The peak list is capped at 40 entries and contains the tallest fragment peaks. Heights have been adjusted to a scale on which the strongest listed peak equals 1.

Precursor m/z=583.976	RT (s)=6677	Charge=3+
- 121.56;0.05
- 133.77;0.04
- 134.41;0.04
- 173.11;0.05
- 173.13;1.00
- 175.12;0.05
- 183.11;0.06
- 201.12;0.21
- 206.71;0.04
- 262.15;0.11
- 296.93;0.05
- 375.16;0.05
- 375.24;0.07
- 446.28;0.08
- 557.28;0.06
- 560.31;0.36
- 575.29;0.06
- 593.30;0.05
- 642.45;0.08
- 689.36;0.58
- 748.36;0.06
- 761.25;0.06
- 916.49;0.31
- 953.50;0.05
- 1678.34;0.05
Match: SLFSGTIQNLENALSR (99%)
Calculated monoisotopic mass: 1748.9057 Da | Bond coverage: 9 of 15 | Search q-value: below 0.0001 | Protein match: Flagellar basal body rod protein FlgB (flgB, P24500) | Organism: Bacillus subtilis | Observed mass: 1748.906 Da | Order taken from the database: S1-L2, F3-T6, I7-Q8, N9-L10
Peak labels:
- a2, 173.13
- y1, 175.12
- b2-H2O, 183.11
- b2, 201.12
- y2, 262.15
- y3, 375.24
- y4, 446.28
- y5, 560.31
- b6-H2O, 575.29
- b6, 593.30
- y6, 689.36
- y8, 916.49

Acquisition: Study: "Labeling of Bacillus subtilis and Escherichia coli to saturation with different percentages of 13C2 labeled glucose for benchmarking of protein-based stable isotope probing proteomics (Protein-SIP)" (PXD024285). Organisms in this study: Escherichia coli and Bacillus subtilis subsp. subtilis 6051-HGW. The proteins had been digested by trypsin. Setup: Q Exactive Plus, HCD.